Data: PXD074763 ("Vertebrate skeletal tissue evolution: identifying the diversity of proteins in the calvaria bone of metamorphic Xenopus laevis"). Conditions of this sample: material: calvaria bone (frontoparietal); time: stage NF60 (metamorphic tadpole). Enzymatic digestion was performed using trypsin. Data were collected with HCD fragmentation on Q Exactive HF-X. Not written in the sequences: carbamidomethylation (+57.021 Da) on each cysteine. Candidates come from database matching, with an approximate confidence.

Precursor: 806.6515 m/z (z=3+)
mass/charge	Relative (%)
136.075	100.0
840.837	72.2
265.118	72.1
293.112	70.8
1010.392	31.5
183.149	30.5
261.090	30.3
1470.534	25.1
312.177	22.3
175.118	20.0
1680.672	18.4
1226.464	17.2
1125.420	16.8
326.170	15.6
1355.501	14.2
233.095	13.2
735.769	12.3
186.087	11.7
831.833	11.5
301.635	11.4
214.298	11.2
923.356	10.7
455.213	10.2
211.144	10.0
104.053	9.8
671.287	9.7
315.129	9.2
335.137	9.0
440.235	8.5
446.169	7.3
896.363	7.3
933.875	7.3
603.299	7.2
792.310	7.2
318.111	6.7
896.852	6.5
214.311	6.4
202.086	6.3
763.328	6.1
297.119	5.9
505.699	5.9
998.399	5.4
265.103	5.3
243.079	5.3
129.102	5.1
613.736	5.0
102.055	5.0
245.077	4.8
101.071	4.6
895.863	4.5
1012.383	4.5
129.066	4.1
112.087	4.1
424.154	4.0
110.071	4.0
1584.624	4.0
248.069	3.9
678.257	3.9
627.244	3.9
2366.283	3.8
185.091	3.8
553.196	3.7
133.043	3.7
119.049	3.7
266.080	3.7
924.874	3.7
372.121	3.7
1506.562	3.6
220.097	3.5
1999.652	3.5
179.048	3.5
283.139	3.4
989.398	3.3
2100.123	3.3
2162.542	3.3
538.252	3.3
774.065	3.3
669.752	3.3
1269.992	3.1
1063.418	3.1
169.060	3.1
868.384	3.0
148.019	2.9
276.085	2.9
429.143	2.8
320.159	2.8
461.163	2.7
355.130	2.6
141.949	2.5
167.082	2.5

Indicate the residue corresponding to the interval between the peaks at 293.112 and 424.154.
Here the gap is 131.042, a match for methionine (M) with its residue mass of 131.040.

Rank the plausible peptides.
YEMEGQPIDETDSCCYQHR
Probability correct: 99%
Other candidates: none found

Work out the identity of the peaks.
Q immonium at 101.071, E immonium at 102.055, M immonium at 104.053, H immonium at 110.071, R-NH3 immonium at 112.087, C(cam) immonium at 133.043, Y immonium at 136.075, y(1) at 175.118, internal-PI-CO at 183.149, internal-GQ at 186.087, internal-PI at 211.144, internal-EM-CO at 233.095, internal-EM-H2O at 243.079, internal-DE at 245.077, internal-SC at 248.069, internal-EM at 261.090, a(2) at 265.118, internal-GQP at 283.139, b(2) at 293.112, internal-EGQ-H2O at 297.119, y(2) at 312.177, internal-EGQ at 315.129, internal-MEG at 318.111, internal-PID at 326.170, b(3) at 424.154, y(3) at 440.235, internal-MEGQ at 446.169, internal-PIDE at 455.213, y(7)^2+ at 505.699, b(4) at 553.196, y(4) at 603.299, y(9)^2+ at 613.736, internal-PIDETD at 671.287, y(10)^2+ at 678.257, y(11)^2+ at 735.769, y(5) at 763.328, y(12)^2+ at 792.310, y(13)-H2O^2+ at 831.833, y(13)^2+ at 840.837, y(14)-H2O^2+ at 895.863, y(14)-H2O^2+ isotope at 896.363, y(6) at 923.356, y(7) at 1010.392, y(17)^2+ at 1063.418, y(8) at 1125.420, y(9) at 1226.464, y(10) at 1355.501, y(11) at 1470.534, y(13) at 1680.672

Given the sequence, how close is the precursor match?
Expected m/z 806.6526; deviation -1.3 ppm.